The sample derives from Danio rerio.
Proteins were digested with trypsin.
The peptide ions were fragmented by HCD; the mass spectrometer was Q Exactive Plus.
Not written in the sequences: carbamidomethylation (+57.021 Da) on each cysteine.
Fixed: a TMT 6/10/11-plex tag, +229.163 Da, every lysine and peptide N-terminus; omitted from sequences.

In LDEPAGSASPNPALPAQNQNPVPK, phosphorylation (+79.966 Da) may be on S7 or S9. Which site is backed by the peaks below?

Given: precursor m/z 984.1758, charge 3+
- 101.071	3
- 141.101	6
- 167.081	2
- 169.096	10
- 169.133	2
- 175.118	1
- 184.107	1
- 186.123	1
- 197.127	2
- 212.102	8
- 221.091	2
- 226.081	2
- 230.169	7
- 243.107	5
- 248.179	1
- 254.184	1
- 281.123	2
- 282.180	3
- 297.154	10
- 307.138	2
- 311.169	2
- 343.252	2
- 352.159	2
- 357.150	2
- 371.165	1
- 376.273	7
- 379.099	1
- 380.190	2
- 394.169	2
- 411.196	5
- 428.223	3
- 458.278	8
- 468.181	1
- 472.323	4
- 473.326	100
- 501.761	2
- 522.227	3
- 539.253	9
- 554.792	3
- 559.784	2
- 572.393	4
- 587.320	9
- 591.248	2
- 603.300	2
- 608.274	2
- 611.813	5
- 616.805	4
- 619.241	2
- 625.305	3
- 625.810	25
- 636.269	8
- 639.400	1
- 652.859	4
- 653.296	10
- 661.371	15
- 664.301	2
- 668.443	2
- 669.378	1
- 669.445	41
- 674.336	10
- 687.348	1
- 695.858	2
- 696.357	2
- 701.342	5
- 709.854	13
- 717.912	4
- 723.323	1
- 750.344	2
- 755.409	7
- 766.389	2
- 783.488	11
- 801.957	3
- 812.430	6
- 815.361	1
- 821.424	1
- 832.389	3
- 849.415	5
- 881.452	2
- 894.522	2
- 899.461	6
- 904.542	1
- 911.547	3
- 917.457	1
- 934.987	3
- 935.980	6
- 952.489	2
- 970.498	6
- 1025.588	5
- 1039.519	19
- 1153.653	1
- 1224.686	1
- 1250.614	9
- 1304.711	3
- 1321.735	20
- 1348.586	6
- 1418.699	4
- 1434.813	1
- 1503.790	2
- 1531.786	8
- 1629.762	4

The modification lies on S9, hence LDEPAGSAS[Phospho]PNPALPAQNQNPVPK. b7 at 899.461 and b8 at 970.498 can be matched with the modification on S9, but not with it on S7.

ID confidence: 99%
Assigned peaks:
101.071,Imm-Q
141.101,PA-CO internal
169.096,PA internal
169.133,PV-CO internal
184.107,PN-CO internal
197.127,PV internal
212.102,PN internal
230.169,cleaved tag
243.107,QN internal
282.180,PAL internal
297.154,PAQ internal
311.169,NPV internal
343.252,b1
357.150,NQN internal
371.165,QNQ internal
376.273,y1
379.099,S[Phospho]PN internal
380.190,PNPA internal
411.196,PAQN internal
458.278,b2
473.326,y2
539.253,PAQNQ internal
572.393,y3
587.320,b3
652.859,y10-NH3++
653.296,PAQNQN internal
661.371,y10++
669.445,y4
717.912,y11++
755.409,b5
783.488,y5
801.957,y13++
812.430,b6
881.452,b7-H2O
894.522,y6-NH3
899.461,b7
911.547,y6
952.489,b8-H2O
970.498,b8
1025.588,y7
1039.519,b9-H3PO4
1153.653,y8
1224.686,y9
1250.614,b11-H3PO4
1304.711,y10-NH3
1321.735,y10
1348.586,b11
1418.699,b13-H3PO4
1434.813,y11
1531.786,b14-H3PO4
1629.762,b14